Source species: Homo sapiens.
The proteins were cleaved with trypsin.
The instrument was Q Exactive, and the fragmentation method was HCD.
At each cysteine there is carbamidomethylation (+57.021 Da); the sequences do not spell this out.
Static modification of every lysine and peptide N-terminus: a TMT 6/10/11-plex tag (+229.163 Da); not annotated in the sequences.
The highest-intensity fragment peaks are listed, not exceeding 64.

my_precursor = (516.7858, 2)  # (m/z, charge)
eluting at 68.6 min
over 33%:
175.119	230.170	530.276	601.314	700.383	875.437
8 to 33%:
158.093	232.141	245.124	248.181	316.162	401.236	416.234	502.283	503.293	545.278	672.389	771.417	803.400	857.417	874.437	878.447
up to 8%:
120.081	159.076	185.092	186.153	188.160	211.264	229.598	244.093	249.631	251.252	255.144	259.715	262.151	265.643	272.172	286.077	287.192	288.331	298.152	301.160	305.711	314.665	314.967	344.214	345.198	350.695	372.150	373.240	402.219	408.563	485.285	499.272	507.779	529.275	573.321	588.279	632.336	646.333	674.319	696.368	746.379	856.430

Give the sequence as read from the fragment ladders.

The neutral mass is 1031.557 Da for the 2+ precursor at m/z 516.7858.

Start at 19.018 (water plus a proton) and follow the y series from the C-terminus:
y1 175.119: +156.101 = R
y2 262.151: +87.032 = S
y? 503.293: +241.142 = a gap that fits L/I + Q (order open)
y? 632.336: +129.043 = E
y? 746.379: +114.043 = N
Gap between the last y ion and the whole peptide (MH+): 286.19 = G with the terminal +229.16

b-ion series, N-terminus onward, starting at 1.007 (a proton):
b1 287.192: +286.185 = G with the terminal +229.16
b2 401.236: +114.044 = N
b3 530.276: +129.040 = E
b4 601.314: +71.038 = A
b5 700.383: +99.069 = V
b6 771.417: +71.034 = A
Whole peptide (MH+, less water) minus the last b ion: 243.14 = a gap that fits R + S (order open)

Result: GNEAVASR, 1031.556 Da (calculated).

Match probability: 99%
Peak labels: 601.314 b4 | 175.119 y1 | 530.276 b3 | 230.170 intact tag | 700.383 b5 | 158.093 y1-NH3 | 503.293 y5 | 672.389 a5 | 771.417 b6 | 502.283 a3 | 245.124 y2-NH3 | 316.162 y3-NH3 | 401.236 b2 | 507.779 precursor-H2O²⁺ | 287.192 b1 | 573.321 a4 | 746.379 y7 | 485.285 y5-H2O | 373.240 a2 | 632.336 y6 | 159.076 internal AS | 262.151 y2 | 244.093 internal NE